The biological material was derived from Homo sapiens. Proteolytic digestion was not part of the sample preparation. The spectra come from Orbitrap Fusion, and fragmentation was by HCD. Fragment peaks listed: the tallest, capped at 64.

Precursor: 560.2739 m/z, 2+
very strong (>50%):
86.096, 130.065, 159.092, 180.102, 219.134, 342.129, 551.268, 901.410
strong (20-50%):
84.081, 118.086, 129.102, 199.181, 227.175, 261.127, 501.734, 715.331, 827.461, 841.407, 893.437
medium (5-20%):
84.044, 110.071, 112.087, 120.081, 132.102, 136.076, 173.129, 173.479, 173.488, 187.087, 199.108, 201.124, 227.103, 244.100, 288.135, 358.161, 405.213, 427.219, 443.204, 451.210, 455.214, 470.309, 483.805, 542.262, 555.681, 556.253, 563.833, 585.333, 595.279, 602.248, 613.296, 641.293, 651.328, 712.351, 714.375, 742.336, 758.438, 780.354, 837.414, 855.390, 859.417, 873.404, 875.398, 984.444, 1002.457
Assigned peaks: 118.086 -> y1 +V, 219.134 -> y2 +T, 405.213 -> y3 +W, 859.417 -> y7, 261.127 -> b2 +LM(ox), 602.248 -> b5 +PED, 715.331 -> b6 +L, 901.410 -> b7 +W, 1002.457 -> b8 +T, 201.124 -> y2-H2O, 841.407 -> y7-H2O, 837.414 -> b7-CH4SO, 984.444 -> b8-H2O, 551.268 -> prec-H2O 2+, 199.108 -> int(PE-CO), 227.103 -> int(PE), 288.135 -> int(WT), 342.129 -> int(PED), 358.161 -> int(EDL), 455.214 -> int(PEDL), 641.293 -> int(PEDLW), 742.336 -> int(PEDLWT), 84.044 -> imm. E-H2O, 86.096 -> imm. L/I, 159.092 -> imm. W
Top hit: LM(ox)PEDLWTV
How sure: high
Next best: none in contention
Error: +1.3 ppm; Intensity explained: 53%; Cleavages seen: 5 of 8; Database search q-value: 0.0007; Source protein: Inositol polyphosphate 5-phosphatase K (INPP5K, Q9BT40); Residues: 333-341; Organism: Homo sapiens; Neutral mass: 1118.533 Da